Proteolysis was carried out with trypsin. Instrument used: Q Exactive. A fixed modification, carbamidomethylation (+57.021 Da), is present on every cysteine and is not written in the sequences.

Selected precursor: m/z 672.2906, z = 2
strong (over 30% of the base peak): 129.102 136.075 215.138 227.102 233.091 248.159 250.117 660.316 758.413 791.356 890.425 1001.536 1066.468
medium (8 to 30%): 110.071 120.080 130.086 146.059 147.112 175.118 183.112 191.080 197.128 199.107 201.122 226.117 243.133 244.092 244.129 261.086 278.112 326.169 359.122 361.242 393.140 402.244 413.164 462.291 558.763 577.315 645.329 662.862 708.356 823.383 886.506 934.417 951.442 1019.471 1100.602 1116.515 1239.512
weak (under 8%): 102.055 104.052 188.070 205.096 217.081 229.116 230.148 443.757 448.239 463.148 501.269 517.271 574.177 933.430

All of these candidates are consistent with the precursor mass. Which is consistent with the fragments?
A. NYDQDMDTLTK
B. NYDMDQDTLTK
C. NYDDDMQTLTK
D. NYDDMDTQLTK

A

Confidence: 0.99
Peak annotations:
imm M	104.052
y1-H2O+	129.102
y1-NH3+	130.086
imm Y	136.075
y1+	147.112
y2-H2O+	230.148
y2+	248.159
a2+	250.117
b2-NH3+	261.086
b2+	278.112
y3+	361.242
b3+	393.140
y4+	462.291
DMDT internal	463.148
y5+	577.315
y6+	708.356
y7+	823.383
y8-H2O+	933.430
y8-NH3+	934.417
y8+	951.442
y9+	1066.468